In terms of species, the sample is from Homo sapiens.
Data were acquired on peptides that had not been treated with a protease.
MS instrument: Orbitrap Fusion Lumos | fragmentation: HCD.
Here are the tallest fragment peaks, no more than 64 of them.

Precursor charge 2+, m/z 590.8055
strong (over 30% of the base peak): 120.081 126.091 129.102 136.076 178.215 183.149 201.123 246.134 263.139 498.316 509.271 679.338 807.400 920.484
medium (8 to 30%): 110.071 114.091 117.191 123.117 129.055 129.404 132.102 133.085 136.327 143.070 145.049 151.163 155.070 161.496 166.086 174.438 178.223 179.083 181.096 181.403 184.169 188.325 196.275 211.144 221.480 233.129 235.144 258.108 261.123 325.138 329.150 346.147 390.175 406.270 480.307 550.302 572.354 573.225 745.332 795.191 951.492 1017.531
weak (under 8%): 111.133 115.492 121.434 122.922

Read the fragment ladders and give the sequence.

The precursor has m/z 590.8055 and charge 2+, which gives a neutral mass of 1179.596 Da.

Reading the y ions from the C-terminus, with water plus a proton (19.018) as the start:
y1 166.086: +147.068 = F
y(n) 550.302: +384.216 = unidentified residues
y(n) 679.338: +129.036 = E
y(n) 807.400: +128.062 = Q
y(n) 920.484: +113.084 = L/I
y(n) 1017.531: +97.047 = P
From the final y ion to the whole peptide (MH+): 163.07 = Y

So far the sequence reads YPLQE(384.216 Da)F, with masses in place of the unread parts. Any L could be I.

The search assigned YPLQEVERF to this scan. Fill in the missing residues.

VER weighs 384.212, for the gap of 384.216.
The peptide's calculated mass is 1179.592 Da.

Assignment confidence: 99%
Explained peaks: 120.081 = Imm-F, 136.076 = Imm-Y, 166.086 = y1+, 233.129 = a2+, 261.123 = b2+, 509.271 = y8++, 550.302 = y4+, 679.338 = y5+, 807.400 = y6+, 920.484 = y7+, 1017.531 = y8+